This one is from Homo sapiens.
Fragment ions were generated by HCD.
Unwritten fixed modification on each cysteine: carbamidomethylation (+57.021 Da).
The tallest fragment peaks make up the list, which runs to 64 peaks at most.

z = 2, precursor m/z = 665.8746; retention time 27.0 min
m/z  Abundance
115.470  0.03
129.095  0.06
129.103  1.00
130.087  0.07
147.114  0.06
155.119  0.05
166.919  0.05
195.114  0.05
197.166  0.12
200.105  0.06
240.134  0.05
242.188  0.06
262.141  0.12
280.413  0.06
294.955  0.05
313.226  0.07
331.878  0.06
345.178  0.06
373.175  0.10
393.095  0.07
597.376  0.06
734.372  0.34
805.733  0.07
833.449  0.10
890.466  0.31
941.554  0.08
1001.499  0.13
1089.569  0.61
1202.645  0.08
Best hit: KIAQGVSGSIQDK (confident, 99%)
Bonds covered: 9 of 12; From protein: Inosine-5'-monophosphate dehydrogenase 1 (IMPDH1, P20839); Position in protein: 438-450
Labelled peaks: y1-H2O+ 129.10 | y1-NH3+ 130.09 | y1+ 147.11 | internal AQ 200.11 | b2+ 242.19 | y2+ 262.14 | b3+ 313.23 | internal SGSI 345.18 | y3-NH3+ 373.18 | b6+ 597.38 | y7+ 734.37 | y8+ 833.45 | y9+ 890.47 | b10+ 941.55 | y10-NH3+ 1001.50 | y11+ 1089.57 | y12+ 1202.65